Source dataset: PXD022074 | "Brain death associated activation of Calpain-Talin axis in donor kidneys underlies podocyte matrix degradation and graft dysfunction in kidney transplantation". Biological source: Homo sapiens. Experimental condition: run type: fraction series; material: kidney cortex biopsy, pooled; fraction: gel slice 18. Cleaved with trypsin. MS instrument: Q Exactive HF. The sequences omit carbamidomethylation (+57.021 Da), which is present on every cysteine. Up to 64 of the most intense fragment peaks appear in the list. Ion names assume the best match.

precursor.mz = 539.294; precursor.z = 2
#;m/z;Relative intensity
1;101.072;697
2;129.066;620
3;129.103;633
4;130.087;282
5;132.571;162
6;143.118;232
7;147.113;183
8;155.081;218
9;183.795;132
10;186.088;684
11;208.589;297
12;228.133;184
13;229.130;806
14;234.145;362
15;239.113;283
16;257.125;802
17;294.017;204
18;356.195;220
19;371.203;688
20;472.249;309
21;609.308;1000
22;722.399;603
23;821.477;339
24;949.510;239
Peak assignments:
mz,ion
147.113,y_1
234.145,y_2
371.203,y_3
472.249,y_4
609.308,y_5
722.399,y_6
821.477,y_7
949.510,y_9
129.066,b_2
186.088,b_3
257.125,b_4
356.195,b_5
129.103,y_1-H2O
130.087,y_1-NH3
239.113,b_4-H2O
101.072,a_2
229.130,a_4
228.133,internal GAV
Possible sequences:
1) GAGAVIHTHSK [0.99]
Modifications: none
Monoisotopic mass: 1076.5727 Da
Intensity explained: 88%
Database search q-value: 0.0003
Protein match: Methylthioribulose-1-phosphate dehydratase (APIP, Q96GX9)
Protein positions: 109-119
Taxon: Homo sapiens
Neutral mass: 1076.573 Da